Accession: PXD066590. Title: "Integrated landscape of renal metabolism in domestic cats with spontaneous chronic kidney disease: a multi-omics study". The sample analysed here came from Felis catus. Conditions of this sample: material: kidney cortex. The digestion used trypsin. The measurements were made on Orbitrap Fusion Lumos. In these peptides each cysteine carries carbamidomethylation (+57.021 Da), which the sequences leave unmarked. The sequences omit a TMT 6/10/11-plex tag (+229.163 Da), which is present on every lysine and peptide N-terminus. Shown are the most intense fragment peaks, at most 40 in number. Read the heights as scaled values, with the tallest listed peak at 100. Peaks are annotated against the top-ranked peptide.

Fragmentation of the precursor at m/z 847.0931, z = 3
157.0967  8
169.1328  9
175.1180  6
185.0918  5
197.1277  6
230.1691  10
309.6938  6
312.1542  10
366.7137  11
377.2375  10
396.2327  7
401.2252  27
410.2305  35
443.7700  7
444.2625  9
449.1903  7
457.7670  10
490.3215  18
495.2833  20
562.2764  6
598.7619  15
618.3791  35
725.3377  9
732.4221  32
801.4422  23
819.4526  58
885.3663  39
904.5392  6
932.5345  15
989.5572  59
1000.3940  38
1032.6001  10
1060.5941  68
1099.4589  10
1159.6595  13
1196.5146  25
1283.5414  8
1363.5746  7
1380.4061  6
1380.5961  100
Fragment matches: 175.1180 = y1; 449.1903 = y3; 562.2764 = y4; 725.3377 = y5; 885.3663 = y6; 1000.3940 = y7; 1099.4589 = y8; 1196.5146 = y9; 598.7619 = y9++; 1283.5414 = y10; 1380.5961 = y11; 377.2375 = b1; 490.3215 = b2; 618.3791 = b3; 732.4221 = b4; 819.4526 = b5; 932.5345 = b6; 989.5572 = b7; 1060.5941 = b8; 1159.6595 = b9; 1363.5746 = y11-NH3; 801.4422 = b5-H2O; 904.5392 = a6; 1032.6001 = a8; 157.0967 = internal PS-CO; 169.1328 = internal VP-CO; 185.0918 = internal PS; 197.1277 = internal VP; 312.1542 = internal PVD; 230.1691 = intact tag
Top hit: FLQNSLGAVPSPVDCYLCNR (confidence 0.99)
PTMs: only the fixed ones
Precursor error: +0.5 ppm
Explained intensity: 83%
Source protein: Cystathionine gamma-lyase (CTH, A0ABI7Y2U1)
Residues: 238-257
Observed mass: 2538.257 Da